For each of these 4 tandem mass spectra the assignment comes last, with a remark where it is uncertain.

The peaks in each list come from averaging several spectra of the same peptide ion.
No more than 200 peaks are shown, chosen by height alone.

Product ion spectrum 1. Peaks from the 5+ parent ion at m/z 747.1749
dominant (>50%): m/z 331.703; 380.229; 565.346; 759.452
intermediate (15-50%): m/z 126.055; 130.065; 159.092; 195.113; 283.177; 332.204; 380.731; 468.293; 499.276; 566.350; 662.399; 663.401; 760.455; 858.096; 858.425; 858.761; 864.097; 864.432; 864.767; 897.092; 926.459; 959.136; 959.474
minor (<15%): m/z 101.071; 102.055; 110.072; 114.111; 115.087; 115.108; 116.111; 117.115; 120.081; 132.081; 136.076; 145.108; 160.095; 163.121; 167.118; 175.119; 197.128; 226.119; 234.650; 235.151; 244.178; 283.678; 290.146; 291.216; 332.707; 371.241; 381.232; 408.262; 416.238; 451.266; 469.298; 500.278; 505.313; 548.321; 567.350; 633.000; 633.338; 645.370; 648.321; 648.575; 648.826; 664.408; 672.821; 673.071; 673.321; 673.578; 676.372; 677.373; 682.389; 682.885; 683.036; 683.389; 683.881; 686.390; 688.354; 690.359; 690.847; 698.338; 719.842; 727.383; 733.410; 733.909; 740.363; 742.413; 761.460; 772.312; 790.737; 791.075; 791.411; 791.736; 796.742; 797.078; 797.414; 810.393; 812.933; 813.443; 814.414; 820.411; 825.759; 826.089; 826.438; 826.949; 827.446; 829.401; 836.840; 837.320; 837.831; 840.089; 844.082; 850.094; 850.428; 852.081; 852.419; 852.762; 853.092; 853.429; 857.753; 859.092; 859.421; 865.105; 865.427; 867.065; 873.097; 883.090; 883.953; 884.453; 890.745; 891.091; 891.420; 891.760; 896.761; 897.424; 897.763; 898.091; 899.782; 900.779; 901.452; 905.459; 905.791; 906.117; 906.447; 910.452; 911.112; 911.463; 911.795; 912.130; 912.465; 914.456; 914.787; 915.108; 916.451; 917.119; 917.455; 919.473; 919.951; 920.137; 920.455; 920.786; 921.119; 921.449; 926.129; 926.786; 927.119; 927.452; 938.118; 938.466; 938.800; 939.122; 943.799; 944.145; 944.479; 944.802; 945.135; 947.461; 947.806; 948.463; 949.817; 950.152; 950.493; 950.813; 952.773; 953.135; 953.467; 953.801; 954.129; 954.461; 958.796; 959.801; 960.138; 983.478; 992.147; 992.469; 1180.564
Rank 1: [iTRAQ4plex]-DRT[Phospho]PPLLYRDRDRDLYTDSDWVPPPPPVR, 0.80 / [iTRAQ4plex]-DRTPPLLYRDRDRDLYTDS[Phospho]DWVPPPPPVR, 0.10 / none of these, 0.10
Too few site-determining ions to place the modification firmly.
Labelled peaks, assuming the first:
| m/z | ion |
|---|---|
| 114.111 | reporter ion |
| 115.108 | reporter ion |
| 116.111 | reporter ion |
| 117.115 | reporter ion |
| 136.076 | immonium Y |
| 145.108 | cleaved tag |
| 159.092 | immonium W |
| 160.095 | immonium W 13C |
| 167.118 | internal PP-CO |
| 175.119 | y1 |
| 195.113 | internal PP |
| 197.128 | internal VP |
| 234.650 | y4(2+) |
| 235.151 | y4(2+) 13C |
| 283.177 | y5(2+) |
| 283.678 | y5(2+) 13C |
| 331.703 | y6(2+) |
| 332.204 | y6(2+) 13C |
| 332.707 | y6(2+) 13C2 |
| 371.241 | y3 |
| 380.229 | y7(2+) |
| 380.731 | y7(2+) 13C |
| 381.232 | y7(2+) 13C2 |
| 416.238 | b2 |
| 451.266 | y4-NH3 |
| 468.293 | y4 |
| 469.298 | y4 13C |
| 499.276 | b3-H3PO4 |
| 500.278 | b3-H3PO4 13C |
| 548.321 | y5-NH3 |
| 565.346 | y5 |
| 566.350 | y5 13C |
| 567.350 | y5 13C2 |
| 645.370 | y6-NH3 |
| 662.399 | y6 |
| 663.401 | y6 13C |
| 664.408 | y6 13C2 |
| 677.373 | b10-H3PO4(2+) |
| 759.452 | y7 |
| 760.455 | y7 13C |
| 761.460 | y7 13C2 |
| 812.933 | b12-H3PO4(2+) |
| 813.443 | b12-H3PO4(2+) 13C |
| 829.401 | b18(3+) |
| 896.761 | b20(3+) |
| 897.092 | b20(3+) 13C |
| 897.424 | b20(3+) 13C2 |
| 897.763 | b20(3+) 13C3 |

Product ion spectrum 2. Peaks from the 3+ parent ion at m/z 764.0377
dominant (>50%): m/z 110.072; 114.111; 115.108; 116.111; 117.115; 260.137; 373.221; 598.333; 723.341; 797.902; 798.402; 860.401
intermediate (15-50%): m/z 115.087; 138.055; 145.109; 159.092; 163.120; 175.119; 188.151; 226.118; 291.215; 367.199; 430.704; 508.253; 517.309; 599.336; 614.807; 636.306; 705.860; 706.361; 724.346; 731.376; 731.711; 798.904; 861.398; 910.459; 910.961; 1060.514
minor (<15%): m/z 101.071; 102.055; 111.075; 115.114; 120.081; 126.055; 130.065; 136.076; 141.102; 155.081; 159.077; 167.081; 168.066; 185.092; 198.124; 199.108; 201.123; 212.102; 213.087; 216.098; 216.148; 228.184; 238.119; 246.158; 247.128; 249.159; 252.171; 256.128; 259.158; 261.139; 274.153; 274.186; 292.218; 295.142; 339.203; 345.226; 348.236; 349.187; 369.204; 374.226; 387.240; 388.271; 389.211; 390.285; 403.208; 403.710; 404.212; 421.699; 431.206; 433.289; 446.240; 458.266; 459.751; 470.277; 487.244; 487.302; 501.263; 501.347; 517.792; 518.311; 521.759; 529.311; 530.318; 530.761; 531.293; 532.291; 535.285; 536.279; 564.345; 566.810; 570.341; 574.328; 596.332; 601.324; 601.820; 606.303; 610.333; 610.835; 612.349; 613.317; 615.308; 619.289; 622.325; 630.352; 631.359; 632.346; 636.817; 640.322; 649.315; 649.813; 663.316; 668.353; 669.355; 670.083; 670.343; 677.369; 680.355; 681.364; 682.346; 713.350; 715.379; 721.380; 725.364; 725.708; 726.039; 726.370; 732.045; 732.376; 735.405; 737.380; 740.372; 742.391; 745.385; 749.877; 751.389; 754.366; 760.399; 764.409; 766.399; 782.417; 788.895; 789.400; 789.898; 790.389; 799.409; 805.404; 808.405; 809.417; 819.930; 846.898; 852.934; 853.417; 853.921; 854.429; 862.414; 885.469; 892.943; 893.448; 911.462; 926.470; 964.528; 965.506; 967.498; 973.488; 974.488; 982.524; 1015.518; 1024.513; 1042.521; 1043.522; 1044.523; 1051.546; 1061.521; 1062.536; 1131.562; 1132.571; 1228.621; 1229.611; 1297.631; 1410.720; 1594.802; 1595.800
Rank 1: [iTRAQ4plex]-DLPQPSLS[Phospho]PASLHSQGFER, 0.98
Mods: an iTRAQ 4-plex tag on the N-terminus and phosphorylation on S8 | Elemental formula: C94[13C]3H153N27[15N]O34P | Bond coverage: 15 of 18 | Order taken from the database: P5-S6, L7-S8, F17-E18
Labelled peaks:
| m/z | ion |
|---|---|
| 101.071 | immonium Q |
| 102.055 | immonium E |
| 110.072 | immonium H |
| 111.075 | immonium H 13C |
| 114.111 | reporter ion |
| 115.108 | reporter ion |
| 115.114 | reporter ion |
| 116.111 | reporter ion |
| 117.115 | reporter ion |
| 120.081 | immonium F |
| 145.109 | cleaved tag |
| 159.077 | internal AS |
| 167.081 | internal PS-H2O |
| 175.119 | y1 |
| 185.092 | internal PS |
| 201.123 | internal SL |
| 216.098 | internal SQ |
| 226.118 | y3(2+) |
| 238.119 | internal PAS-H2O |
| 256.128 | internal PAS |
| 260.137 | b1 |
| 261.139 | b1 13C |
| 339.203 | internal LPQ |
| 345.226 | a2 |
| 373.221 | b2 |
| 374.226 | b2 13C |
| 421.699 | y7-H2O(2+) |
| 430.704 | y7(2+) |
| 431.206 | y7(2+) 13C |
| 470.277 | b3 |
| 487.244 | y8(2+) |
| 508.253 | y4 |
| 521.759 | y9-H2O(2+) |
| 530.761 | y9(2+) |
| 570.341 | a4 |
| 598.333 | b4 |
| 599.336 | b4 13C |
| 606.303 | y11-NH3(2+) |
| 614.807 | y11(2+) |
| 615.308 | y11(2+) 13C |
| 619.289 | y5-NH3 |
| 636.306 | y5 |
| 649.315 | y12-H3PO4(2+) |
| 649.813 | y12-H3PO4(2+) 13C |
| 677.369 | b5-H2O |
| 705.860 | y13-H3PO4(2+) |
| 706.361 | y13-H3PO4(2+) 13C |
| 723.341 | y6 |
| 724.346 | y6 13C |
| 731.376 | prec-H3PO4(3+) |
| 731.711 | prec-H3PO4(3+) 13C |
| 732.045 | prec-H3PO4(3+) 13C2 |
| 732.376 | prec-H3PO4(3+) 13C3 |
| 735.405 | b13-H3PO4(2+) |
| 782.417 | b6 |
| 797.902 | y15-H3PO4(2+) |
| 798.402 | y15-H3PO4(2+) 13C |
| 798.904 | y15-H3PO4(2+) 13C2 |
| 799.409 | y15-H3PO4(2+) 13C3 |
| 846.898 | y15(2+) |
| 860.401 | y7 |
| 861.398 | y7 13C |
| 862.414 | y7 13C2 |
| 910.459 | y17-H3PO4(2+) |
| 910.961 | y17-H3PO4(2+) 13C |
| 911.462 | y17-H3PO4(2+) 13C2 |
| 964.528 | b8-H3PO4 |
| 973.488 | y8 |
| 974.488 | y8 13C |
| 1042.521 | y9-H2O |
| 1060.514 | y9 |
| 1061.521 | y9 13C |
| 1062.536 | y9 13C2 |
| 1131.562 | y10 |
| 1132.571 | y10 13C |
| 1228.621 | y11 |
| 1229.611 | y11 13C |
| 1297.631 | y12-H3PO4 |
| 1410.720 | y13-H3PO4 |
| 1594.802 | y15-H3PO4 |
| 1595.800 | y15-H3PO4 13C |

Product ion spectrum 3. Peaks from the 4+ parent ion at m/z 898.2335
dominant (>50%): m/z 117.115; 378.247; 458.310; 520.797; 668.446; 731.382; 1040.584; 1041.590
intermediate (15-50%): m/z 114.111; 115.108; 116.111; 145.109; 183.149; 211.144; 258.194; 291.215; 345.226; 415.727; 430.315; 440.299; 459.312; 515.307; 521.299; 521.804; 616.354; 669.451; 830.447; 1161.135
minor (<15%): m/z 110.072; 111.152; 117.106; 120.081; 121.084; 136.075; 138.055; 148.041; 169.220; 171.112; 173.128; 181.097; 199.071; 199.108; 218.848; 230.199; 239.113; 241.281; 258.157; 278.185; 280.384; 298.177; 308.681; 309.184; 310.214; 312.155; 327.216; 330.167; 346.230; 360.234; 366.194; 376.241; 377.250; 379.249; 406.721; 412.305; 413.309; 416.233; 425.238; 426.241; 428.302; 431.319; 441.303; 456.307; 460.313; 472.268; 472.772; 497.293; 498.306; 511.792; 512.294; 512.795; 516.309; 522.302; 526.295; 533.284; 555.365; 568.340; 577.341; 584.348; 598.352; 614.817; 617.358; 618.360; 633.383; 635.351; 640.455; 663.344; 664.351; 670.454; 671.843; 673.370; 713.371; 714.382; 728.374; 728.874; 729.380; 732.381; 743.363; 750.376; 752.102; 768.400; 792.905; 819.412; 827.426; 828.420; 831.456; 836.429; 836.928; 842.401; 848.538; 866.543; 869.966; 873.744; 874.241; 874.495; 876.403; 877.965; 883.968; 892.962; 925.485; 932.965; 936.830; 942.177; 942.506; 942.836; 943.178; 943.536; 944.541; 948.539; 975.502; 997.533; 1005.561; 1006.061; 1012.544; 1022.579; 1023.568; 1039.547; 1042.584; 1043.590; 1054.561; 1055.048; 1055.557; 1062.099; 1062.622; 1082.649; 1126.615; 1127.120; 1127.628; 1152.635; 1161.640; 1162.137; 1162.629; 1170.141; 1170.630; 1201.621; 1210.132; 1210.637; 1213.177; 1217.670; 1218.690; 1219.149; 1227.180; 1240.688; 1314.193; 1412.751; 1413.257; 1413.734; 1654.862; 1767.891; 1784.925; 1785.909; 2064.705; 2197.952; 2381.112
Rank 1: [iTRAQ4plex]-ISLPLPTFS[Phospho]SLNLRETNLESLPLVDTHSK[iTRAQ4plex], 0.40 / [iTRAQ4plex]-ISLPLPT[Phospho]FSSLNLRETNLESLPLVDTHSK[iTRAQ4plex], 0.30 / [iTRAQ4plex]-ISLPLPTFSS[Phospho]LNLRETNLESLPLVDTHSK[iTRAQ4plex], 0.25 / [iTRAQ4plex]-ISLPLPTFSSLNLRET[Phospho]NLESLPLVDTHSK[iTRAQ4plex], 0.05
Too few site-determining ions to place the modification firmly.
Labelled peaks, assuming the first:
| m/z | ion |
|---|---|
| 110.072 | immonium H |
| 114.111 | reporter ion |
| 115.108 | reporter ion |
| 116.111 | reporter ion |
| 117.106 | reporter ion |
| 117.115 | reporter ion |
| 120.081 | immonium F |
| 121.084 | immonium F 13C |
| 145.109 | cleaved tag |
| 171.112 | internal PT-CO |
| 181.097 | internal PT-H2O |
| 183.149 | internal LP-CO |
| 199.108 | internal PT |
| 211.144 | internal LP |
| 230.199 | a1 |
| 239.113 | internal TH |
| 258.157 | y3(2+) |
| 258.194 | b1 |
| 291.215 | y1 |
| 298.177 | internal SLP |
| 308.681 | y4(2+) |
| 309.184 | y4(2+) 13C |
| 310.214 | internal PLV |
| 312.155 | internal LES-H2O |
| 327.216 | b2-H2O |
| 330.167 | internal LES |
| 345.226 | b2 |
| 346.230 | b2 13C |
| 360.234 | y2-H2O |
| 366.194 | y5(2+) |
| 378.247 | y2 |
| 379.249 | y2 13C |
| 406.721 | y6-H2O(2+) |
| 415.727 | y6(2+) |
| 416.233 | y6(2+) 13C |
| 425.238 | internal PLVD |
| 426.241 | internal PLVD 13C |
| 430.315 | a3 |
| 431.319 | a3 13C |
| 440.299 | b3-H2O |
| 441.303 | b3-H2O 13C |
| 458.310 | b3 |
| 459.312 | b3 13C |
| 460.313 | b3 13C2 |
| 472.268 | y7(2+) |
| 472.772 | y7(2+) 13C |
| 497.293 | y3-H2O |
| 511.792 | y8-H2O(2+) |
| 512.294 | y8-H2O(2+) 13C |
| 512.795 | y8-H2O(2+) 13C2 |
| 515.307 | y3 |
| 516.309 | y3 13C |
| 520.797 | y8(2+) |
| 521.299 | y8(2+) 13C |
| 521.804 | y8(2+) 13C2 |
| 522.302 | y8(2+) 13C3 |
| 526.295 | internal PLVDT |
| 555.365 | b4 |
| 568.340 | y9-H2O(2+) |
| 577.341 | y9(2+) |
| 598.352 | y4-H2O |
| 616.354 | y4 |
| 617.358 | y4 13C |
| 618.360 | y4 13C2 |
| 640.455 | a5 |
| 663.344 | internal PLVDTH |
| 664.351 | internal PLVDTH 13C |
| 668.446 | b5 |
| 669.451 | b5 13C |
| 670.454 | b5 13C2 |
| 713.371 | y5-H2O |
| 731.382 | y5 |
| 732.381 | y5 13C |
| 830.447 | y6 |
| 831.456 | y6 13C |
| 848.538 | b7-H2O |
| 866.543 | b7 |
| 873.744 | prec-H3PO4(4+) |
| 943.536 | y7 |
| 944.541 | y7 13C |
| 948.539 | b16-H3PO4(2+) |
| 997.533 | b16(2+) |
| 1005.561 | b17-H3PO4(2+) |
| 1006.061 | b17-H3PO4(2+) 13C |
| 1022.579 | y8-H2O |
| 1023.568 | y8-NH3 |
| 1040.584 | y8 |
| 1041.590 | y8 13C |
| 1042.584 | y8 13C2 |
| 1043.590 | y8 13C3 |
| 1054.561 | b17(2+) |
| 1055.048 | b17(2+) 13C |
| 1055.557 | b17(2+) 13C2 |
| 1062.099 | b18-H3PO4(2+) |
| 1082.649 | b9-H3PO4 |
| 1126.615 | b19-H3PO4(2+) |
| 1127.120 | b19-H3PO4(2+) 13C |
| 1127.628 | b19-H3PO4(2+) 13C2 |
| 1170.141 | b20-H3PO4(2+) |
| 1170.630 | b20-H3PO4(2+) 13C |
| 1210.132 | b20-H2O(2+) |
| 1210.637 | b20-H2O(2+) 13C |
| 1240.688 | y10 |
| 1412.751 | y24-H3PO4(2+) |
| 1413.257 | y24-H3PO4(2+) 13C |

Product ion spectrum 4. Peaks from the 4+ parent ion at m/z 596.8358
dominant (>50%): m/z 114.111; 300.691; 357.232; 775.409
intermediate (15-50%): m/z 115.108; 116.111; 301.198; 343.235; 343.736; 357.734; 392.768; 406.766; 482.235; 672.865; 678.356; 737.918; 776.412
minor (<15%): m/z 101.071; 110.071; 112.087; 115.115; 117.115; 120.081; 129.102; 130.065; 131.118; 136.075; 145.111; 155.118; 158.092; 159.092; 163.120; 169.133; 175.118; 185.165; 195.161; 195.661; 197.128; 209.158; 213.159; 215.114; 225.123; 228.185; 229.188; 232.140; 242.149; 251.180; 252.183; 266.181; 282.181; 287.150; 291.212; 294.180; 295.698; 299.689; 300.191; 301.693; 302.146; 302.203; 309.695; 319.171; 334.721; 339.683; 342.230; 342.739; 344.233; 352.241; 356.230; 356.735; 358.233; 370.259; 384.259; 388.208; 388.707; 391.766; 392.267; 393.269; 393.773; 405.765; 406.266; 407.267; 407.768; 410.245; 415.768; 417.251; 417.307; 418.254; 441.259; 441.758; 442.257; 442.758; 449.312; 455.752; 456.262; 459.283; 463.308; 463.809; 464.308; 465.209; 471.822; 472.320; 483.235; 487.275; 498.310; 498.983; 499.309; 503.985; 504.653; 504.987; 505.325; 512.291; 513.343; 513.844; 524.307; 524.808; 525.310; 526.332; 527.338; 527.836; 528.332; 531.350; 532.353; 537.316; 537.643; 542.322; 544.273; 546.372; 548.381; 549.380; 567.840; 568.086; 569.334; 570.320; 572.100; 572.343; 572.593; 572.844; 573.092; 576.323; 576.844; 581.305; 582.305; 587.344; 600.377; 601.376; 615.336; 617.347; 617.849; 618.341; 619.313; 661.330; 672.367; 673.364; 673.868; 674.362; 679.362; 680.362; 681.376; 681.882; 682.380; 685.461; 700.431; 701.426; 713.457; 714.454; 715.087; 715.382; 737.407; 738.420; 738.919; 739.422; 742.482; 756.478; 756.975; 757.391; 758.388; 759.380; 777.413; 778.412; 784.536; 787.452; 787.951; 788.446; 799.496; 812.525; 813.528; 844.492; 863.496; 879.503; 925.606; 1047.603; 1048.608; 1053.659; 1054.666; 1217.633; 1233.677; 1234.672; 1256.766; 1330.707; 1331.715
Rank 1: [iTRAQ4plex]-K[iTRAQ4plex]NS[Phospho]LVLQWK[iTRAQ4plex]PPVYSGR, 0.99
Mods: an iTRAQ 4-plex tag on the N-terminus, an iTRAQ 4-plex tag on K1, phosphorylation on S3 and an iTRAQ 4-plex tag on K9 | Elemental formula: C99[13C]9H175N27[15N]3O28P | Bond coverage: 14 of 15 | Order taken from the database: S3-L4
Labelled peaks:
| m/z | ion |
|---|---|
| 101.071 | immonium Q |
| 112.087 | immonium R-NH3 |
| 114.111 | reporter ion |
| 115.108 | reporter ion |
| 115.115 | reporter ion |
| 116.111 | reporter ion |
| 117.115 | reporter ion |
| 136.075 | immonium Y |
| 145.111 | cleaved tag |
| 158.092 | y1-NH3 |
| 159.092 | immonium W |
| 169.133 | internal PV-CO |
| 175.118 | y1 |
| 185.165 | internal LV-CO |
| 197.128 | internal PV |
| 209.158 | b1(2+) |
| 213.159 | internal LV |
| 215.114 | y2-NH3 |
| 232.140 | y2 |
| 242.149 | internal LQ |
| 266.181 | b2(2+) |
| 294.180 | internal PPV |
| 300.691 | b3-H3PO4(2+) |
| 301.198 | b3-H3PO4(2+) 13C |
| 302.146 | y3-NH3 |
| 319.171 | y3 |
| 339.683 | y6(2+) |
| 357.232 | b4-H3PO4(2+) |
| 357.734 | b4-H3PO4(2+) 13C |
| 358.233 | b4-H3PO4(2+) 13C2 |
| 370.259 | internal K[iTRAQ4plex]P |
| 388.208 | y7(2+) |
| 388.707 | y7(2+) 13C |
| 406.766 | b5-H3PO4(2+) |
| 407.267 | b5-H3PO4(2+) 13C |
| 407.768 | b5-H3PO4(2+) 13C2 |
| 417.307 | b1 |
| 455.752 | b5(2+) |
| 459.283 | internal WK[iTRAQ4plex] |
| 463.308 | b6-H3PO4(2+) |
| 463.809 | b6-H3PO4(2+) 13C |
| 464.308 | b6-H3PO4(2+) 13C2 |
| 465.209 | y4-NH3 |
| 482.235 | y4 |
| 483.235 | y4 13C |
| 512.291 | b6(2+) |
| 513.343 | b2-H2O |
| 524.307 | y8(2+) |
| 524.808 | y8(2+) 13C |
| 525.310 | y8(2+) 13C2 |
| 527.338 | b7-H3PO4(2+) |
| 527.836 | b7-H3PO4(2+) 13C |
| 528.332 | b7-H3PO4(2+) 13C2 |
| 531.350 | b2 |
| 532.353 | b2 13C |
| 537.316 | b9(3+) |
| 537.643 | b9(3+) 13C |
| 544.273 | internal PPVYS |
| 572.343 | prec-H3PO4(4+) |
| 572.593 | prec-H3PO4(4+) 13C |
| 572.844 | prec-H3PO4(4+) 13C2 |
| 573.092 | prec-H3PO4(4+) 13C3 |
| 576.323 | b7(2+) |
| 581.305 | y5 |
| 582.305 | y5 13C |
| 587.344 | internal QWK[iTRAQ4plex] |
| 617.347 | y9(2+) |
| 617.849 | y9(2+) 13C |
| 618.341 | y9(2+) 13C2 |
| 661.330 | y6-NH3 |
| 672.367 | y10-H2O(2+) |
| 672.865 | y10-NH3(2+) |
| 673.364 | y10-NH3(2+) 13C |
| 673.868 | y10-NH3(2+) 13C2 |
| 674.362 | y10-NH3(2+) 13C3 |
| 678.356 | y6 |
| 679.362 | y6 13C |
| 680.362 | y6 13C2 |
| 681.376 | y10(2+) |
| 681.882 | y10(2+) 13C |
| 682.380 | y10(2+) 13C2 |
| 700.431 | internal LQWK[iTRAQ4plex] |
| 701.426 | internal LQWK[iTRAQ4plex] 13C |
| 713.457 | b4-H3PO4 |
| 714.454 | b4-H3PO4 13C |
| 737.407 | b15(3+) |
| 737.918 | y11(2+) |
| 738.420 | y11(2+) 13C |
| 738.919 | y11(2+) 13C2 |
| 739.422 | y11(2+) 13C3 |
| 756.478 | b9-H3PO4(2+) |
| 756.975 | b9-H3PO4(2+) 13C |
| 758.388 | y7-NH3 |
| 759.380 | y7-NH3 13C |
| 775.409 | y7 |
| 776.412 | y7 13C |
| 777.413 | y7 13C2 |
| 778.412 | y7 13C3 |
| 787.452 | y12(2+) |
| 787.951 | y12(2+) 13C |
| 788.446 | y12(2+) 13C2 |
| 812.525 | b5-H3PO4 |
| 813.528 | b5-H3PO4 13C |
| 925.606 | b6-H3PO4 |
| 1047.603 | y8 |
| 1048.608 | y8 13C |
| 1053.659 | b7-H3PO4 |
| 1054.666 | b7-H3PO4 13C |
| 1233.677 | y9 |
| 1234.672 | y9 13C |

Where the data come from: Organism(s): Mus musculus. The data were collected using HCD fragmentation.